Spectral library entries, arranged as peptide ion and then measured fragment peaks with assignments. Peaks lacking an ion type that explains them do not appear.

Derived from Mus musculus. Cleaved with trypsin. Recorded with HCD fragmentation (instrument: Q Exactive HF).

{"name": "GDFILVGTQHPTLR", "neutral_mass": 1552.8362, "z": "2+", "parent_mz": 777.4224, "masses": [120.081,175.119,185.163,212.103,213.159,215.139,230.111,233.164,261.158,292.128,320.123,405.210,433.207,486.305,504.780,518.295,546.288,623.356,751.414,852.462,892.453,909.488,1008.552,1121.647], "heights": [1000,300,48,41,55,55,74,135,80,65,658,210,371,296,48,50,50,77,80,137,46,936,611,439], "ion": ["imm(F)","y1","int. LV-CO","int. TQ-H2O","int. LV","int. TL","int. TQ","int. FI-CO","int. FI","a3","b3","a4","b4","y4","y9++","a5","b5","y5","y6","y7","y8-NH3","y8","y9","y10"]}
Assignment confidence: 0.99

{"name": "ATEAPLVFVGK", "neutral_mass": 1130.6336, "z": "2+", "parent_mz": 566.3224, "masses": [120.081,129.102,130.086,145.097,147.112,155.081,173.092,183.149,204.134,211.144,231.096,284.122,302.134,303.203,310.212,380.242,450.271,457.280,549.336,759.475,830.508], "heights": [1000,705,383,474,386,800,515,363,402,498,182,649,235,190,451,236,415,346,242,632,230], "ion": ["imm(F)","y1-H2O","y1-NH3","a2","y1","b2-H2O","b2","int. PL-CO","y2","int. PL","int. TE","b3-H2O","b3","y3","int. PLV","y7++","y4","int. PLVF","y5","y7","y8"]}
Assignment confidence: 0.99

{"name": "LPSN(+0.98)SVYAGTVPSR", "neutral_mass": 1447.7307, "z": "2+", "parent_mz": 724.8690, "masses": [136.075,157.097,175.118,183.148,185.092,211.142,300.118,342.174,359.202,387.147,413.199,458.271,486.220,616.336,668.333,687.376,850.444,949.502,1036.536,1151.563,1220.586,1238.598], "heights": [1000,115,678,547,164,501,200,150,360,102,167,136,92,494,162,592,922,408,490,566,150,925], "ion": ["imm(Y)","int. PS-CO","y1","a2","int. PS","b2","int. PSN(+0.98)","y3-NH3","y3","int. PSN(+0.98)S","b4","y4","int. PSN(+0.98)SV","y6","y13++","y7","y8","y9","y10","y11","y12-H2O","y12"]}
Assignment confidence: 0.99